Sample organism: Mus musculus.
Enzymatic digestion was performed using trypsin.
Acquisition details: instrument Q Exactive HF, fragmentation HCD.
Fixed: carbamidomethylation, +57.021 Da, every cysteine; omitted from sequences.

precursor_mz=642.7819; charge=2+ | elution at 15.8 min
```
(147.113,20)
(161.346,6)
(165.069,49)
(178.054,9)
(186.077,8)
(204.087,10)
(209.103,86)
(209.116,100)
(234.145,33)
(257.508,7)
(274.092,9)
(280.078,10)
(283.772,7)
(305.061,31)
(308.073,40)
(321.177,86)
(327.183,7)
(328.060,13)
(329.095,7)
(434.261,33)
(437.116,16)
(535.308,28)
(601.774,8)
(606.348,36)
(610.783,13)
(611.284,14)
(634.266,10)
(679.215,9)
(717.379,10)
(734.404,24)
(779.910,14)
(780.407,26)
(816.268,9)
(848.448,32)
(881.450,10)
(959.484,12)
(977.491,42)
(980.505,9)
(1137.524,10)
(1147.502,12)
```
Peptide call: M[+15.9949]CENQATISSK
Certainty: secure
Molecular formula: C49H85N15O21S2; Theoretical neutral mass: 1283.5486 Da; Precursor error: +0.5 ppm; Matched intensity: 52%; Bond coverage: 10 of 10; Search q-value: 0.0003; Observed mass: 1283.549 Da; Termini: one end was not made by the enzyme; Order not fixed by the main ion series: none
Fragment matches:
| m/z | ion |
|---|---|
| 147.113 | y1 |
| 234.145 | y2 |
| 280.078 | a2 |
| 308.073 | b2 |
| 321.177 | y3 |
| 434.261 | y4 |
| 437.116 | b3 |
| 535.308 | y5 |
| 606.348 | y6 |
| 610.783 | p-CH4SO++ |
| 611.284 | p-CH4SO++ isotope |
| 634.266 | p-NH3++ |
| 679.215 | b5 |
| 717.379 | y7-NH3 |
| 734.404 | y7 |
| 848.448 | y8 |
| 959.484 | y9-H2O |
| 977.491 | y9 |
| 1137.524 | y10 |